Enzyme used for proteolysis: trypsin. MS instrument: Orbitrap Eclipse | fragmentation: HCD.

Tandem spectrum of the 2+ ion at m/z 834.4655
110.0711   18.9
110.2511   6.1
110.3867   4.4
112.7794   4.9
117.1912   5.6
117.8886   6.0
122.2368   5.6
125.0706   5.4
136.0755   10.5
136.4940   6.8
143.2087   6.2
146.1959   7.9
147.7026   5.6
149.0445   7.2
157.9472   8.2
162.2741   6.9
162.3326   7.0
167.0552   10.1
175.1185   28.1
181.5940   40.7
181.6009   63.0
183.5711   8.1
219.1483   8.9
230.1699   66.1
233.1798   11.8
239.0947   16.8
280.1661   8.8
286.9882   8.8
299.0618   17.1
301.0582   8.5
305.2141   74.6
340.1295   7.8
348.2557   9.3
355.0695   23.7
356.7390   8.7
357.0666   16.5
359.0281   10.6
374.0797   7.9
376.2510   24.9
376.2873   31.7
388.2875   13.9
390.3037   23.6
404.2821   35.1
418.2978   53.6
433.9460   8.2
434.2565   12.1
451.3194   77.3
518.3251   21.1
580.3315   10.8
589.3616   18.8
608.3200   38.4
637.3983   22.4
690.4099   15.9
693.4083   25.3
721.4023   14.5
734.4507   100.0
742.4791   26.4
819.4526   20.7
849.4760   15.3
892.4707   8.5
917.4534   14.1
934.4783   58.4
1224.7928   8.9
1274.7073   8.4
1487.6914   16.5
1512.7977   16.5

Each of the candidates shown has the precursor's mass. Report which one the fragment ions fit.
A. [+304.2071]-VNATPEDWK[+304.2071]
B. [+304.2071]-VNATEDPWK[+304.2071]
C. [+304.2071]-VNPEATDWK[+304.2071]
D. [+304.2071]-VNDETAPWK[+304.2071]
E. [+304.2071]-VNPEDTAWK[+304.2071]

B. How many b and y ions match? 6 for A, 10 for B, 4 for C, 6 for D and 4 for E.

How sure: firm
Assignments:
tag ion	305.21
a1	376.29
b1	404.28
y1	451.32
b2	518.33
b3	589.36
y2	637.40
b4	690.41
y3	734.45
b5	819.45
y4	849.48
b6-NH3	917.45
b6	934.48